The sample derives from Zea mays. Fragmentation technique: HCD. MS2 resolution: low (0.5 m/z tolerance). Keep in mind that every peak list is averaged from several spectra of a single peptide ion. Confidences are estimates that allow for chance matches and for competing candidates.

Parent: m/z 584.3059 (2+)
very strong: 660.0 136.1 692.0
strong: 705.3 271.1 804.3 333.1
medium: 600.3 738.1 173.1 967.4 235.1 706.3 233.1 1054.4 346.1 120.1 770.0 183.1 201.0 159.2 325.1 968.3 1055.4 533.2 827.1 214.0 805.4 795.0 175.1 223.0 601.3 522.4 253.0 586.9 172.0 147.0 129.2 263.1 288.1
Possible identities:
1) LSYVGDSLWK | near certain, 99%
Modified residues: none; Chemical formula: C55H82N12O16; Share of listed intensity explained: 47%; Cleavages seen: 8 of 9
Peak annotations: {"y1": 147.0, "y2": 333.1, "y4": 533.2, "y5++": 325.1, "y6": 705.3, "y7": 804.3, "y8": 967.4, "y9": 1054.4, "b2": 201.0, "y1-H2O": 129.2, "b2-H2O": 183.1, "b3-H2O": 346.1, "a2": 173.1, "imm Y": 136.1, "y6 iso1": 706.3, "y7 iso1": 805.4, "y8 iso1": 968.3, "y9 iso1": 1055.4}